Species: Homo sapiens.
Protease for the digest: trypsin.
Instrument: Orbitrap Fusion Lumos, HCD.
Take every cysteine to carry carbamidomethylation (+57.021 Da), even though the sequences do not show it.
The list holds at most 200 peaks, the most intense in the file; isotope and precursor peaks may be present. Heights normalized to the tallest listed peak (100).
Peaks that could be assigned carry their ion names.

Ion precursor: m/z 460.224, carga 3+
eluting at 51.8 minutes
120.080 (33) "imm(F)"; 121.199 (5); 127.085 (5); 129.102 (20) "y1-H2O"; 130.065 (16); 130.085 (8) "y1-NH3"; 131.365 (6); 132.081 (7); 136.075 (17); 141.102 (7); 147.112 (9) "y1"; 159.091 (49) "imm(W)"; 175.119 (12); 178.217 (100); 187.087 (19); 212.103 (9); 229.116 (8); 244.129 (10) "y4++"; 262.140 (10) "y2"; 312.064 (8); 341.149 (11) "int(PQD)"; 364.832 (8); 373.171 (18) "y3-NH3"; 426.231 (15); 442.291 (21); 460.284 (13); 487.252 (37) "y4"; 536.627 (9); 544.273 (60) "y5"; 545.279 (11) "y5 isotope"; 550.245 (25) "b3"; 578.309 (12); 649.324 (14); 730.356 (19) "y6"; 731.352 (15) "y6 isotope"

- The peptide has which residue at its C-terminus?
  Lysine, i.e. K.

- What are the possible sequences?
  1. CK(gg)FVWGPQDK, probability 0.99

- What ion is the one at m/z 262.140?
  It is y2 at m/z 262.140: the last 2 residues (DK), charge 1+.